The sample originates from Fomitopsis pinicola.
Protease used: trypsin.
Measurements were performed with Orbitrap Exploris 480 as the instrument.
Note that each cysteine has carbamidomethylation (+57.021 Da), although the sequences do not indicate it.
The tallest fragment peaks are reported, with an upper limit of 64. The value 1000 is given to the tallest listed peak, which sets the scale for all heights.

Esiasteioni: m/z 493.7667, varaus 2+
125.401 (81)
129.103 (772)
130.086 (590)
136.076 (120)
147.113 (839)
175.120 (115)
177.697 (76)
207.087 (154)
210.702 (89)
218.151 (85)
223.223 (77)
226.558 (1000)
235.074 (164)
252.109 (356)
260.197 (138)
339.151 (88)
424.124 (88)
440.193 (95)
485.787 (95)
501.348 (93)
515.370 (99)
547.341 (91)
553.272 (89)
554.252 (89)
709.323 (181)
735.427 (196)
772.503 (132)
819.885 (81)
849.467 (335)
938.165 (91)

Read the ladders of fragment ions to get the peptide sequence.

Precursor (2+) at m/z 493.7667: neutral mass 985.519 Da.

The y series goes from the C-terminus, and its starting value is water plus a proton (19.018):
y1 147.113: +128.095 = K
y2 260.197: +113.084 = L/I
y ion 547.341: +287.144 = tentatively M + R, or T + W, order unknown
y ion 735.427: +188.086 = tentatively S + T, order unknown
y ion 849.467: +114.040 = N
Last y ion to MH+: 137.06 = H

The b-ion series, read from the N-terminus, with a start of 1.007 (one proton):
b2 252.109: +251.102 = tentatively H + N, order unknown
b4 440.193: +188.084 = tentatively S + T, order unknown
b5 553.272: +113.079 = L/I

Given the precursor mass, the b ion at 553.272 and the y ion at 260.197 break bonds that are 174.06 apart: perhaps S + S

What the steps support is HN{188.084}L{174.06}LK; they leave the rest open. L is written for L/I.

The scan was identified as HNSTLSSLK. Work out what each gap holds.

ST accounts for the 188.084 gap (calc. 188.080).
SS accounts for the 174.06 gap (calc. 174.064).
Total: 985.519 Da calculated, 985.519 Da from the precursor.

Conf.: very strong, 99%
Peak annotations: y1 147.11 | y2 260.20 | y5 547.34 | y7 735.43 | y8 849.47 | b2 252.11 | b4 440.19 | b5 553.27 | y1-H2O 129.10 | y1-NH3 130.09 | b7-H2O 709.32